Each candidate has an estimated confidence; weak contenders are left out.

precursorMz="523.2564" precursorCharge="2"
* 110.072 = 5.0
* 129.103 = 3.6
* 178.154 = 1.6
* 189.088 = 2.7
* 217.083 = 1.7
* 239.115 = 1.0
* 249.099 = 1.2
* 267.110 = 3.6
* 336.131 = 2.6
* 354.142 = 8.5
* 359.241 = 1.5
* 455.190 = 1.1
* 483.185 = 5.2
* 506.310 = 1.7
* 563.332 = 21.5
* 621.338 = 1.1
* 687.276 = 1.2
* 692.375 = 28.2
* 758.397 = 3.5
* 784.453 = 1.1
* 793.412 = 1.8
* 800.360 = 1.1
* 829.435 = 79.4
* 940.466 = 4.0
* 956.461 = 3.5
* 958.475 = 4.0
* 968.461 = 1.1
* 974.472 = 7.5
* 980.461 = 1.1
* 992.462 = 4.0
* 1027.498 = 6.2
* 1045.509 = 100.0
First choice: SEHEGFLRA 99%
Elemental formula: C45H68N14O15
Monoisotopic mass: 1044.4989 Da
Mass error: -0.6 ppm
Backbone bonds with an ion: 8 of 8
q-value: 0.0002
Protein's organism: Homo sapiens
Neutral mass: 1044.498 Da
Residues whose order the peaks leave open: none
Marked peaks:
* 110.072 = 5.0 imm H
* 129.103 = 3.6 ?
* 178.154 = 1.6 ?
* 189.088 = 2.7 a2
* 217.083 = 1.7 b2
* 239.115 = 1.0 int. EH-CO
* 249.099 = 1.2 int. EH-H2O
* 267.110 = 3.6 int. EH
* 336.131 = 2.6 b3-H2O
* 354.142 = 8.5 b3
* 359.241 = 1.5 y3
* 455.190 = 1.1 a4
* 483.185 = 5.2 b4
* 506.310 = 1.7 y4
* 563.332 = 21.5 y5
* 621.338 = 1.1 ?
* 687.276 = 1.2 b6
* 692.375 = 28.2 y6
* 758.397 = 3.5 ?
* 784.453 = 1.1 ?
* 793.412 = 1.8 ?
* 800.360 = 1.1 b7
* 829.435 = 79.4 y7
* 940.466 = 4.0 y8-H2O
* 956.461 = 3.5 b8
* 958.475 = 4.0 y8
* 968.461 = 1.1 ?
* 974.472 = 7.5 ?
* 980.461 = 1.1 ?
* 992.462 = 4.0 ?
* 1027.498 = 6.2 ?
* 1045.509 = 100.0 precursor

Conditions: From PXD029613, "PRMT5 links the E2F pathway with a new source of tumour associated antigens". The material is from Homo sapiens. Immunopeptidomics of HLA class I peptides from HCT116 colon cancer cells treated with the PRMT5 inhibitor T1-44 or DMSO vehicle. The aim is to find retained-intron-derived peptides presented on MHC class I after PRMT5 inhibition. Recorded for this sample: strain: HCT116; material: colon cancer cells. Note that the peptides were measured with no protease digestion. Instrument of acquisition: Orbitrap Fusion Lumos.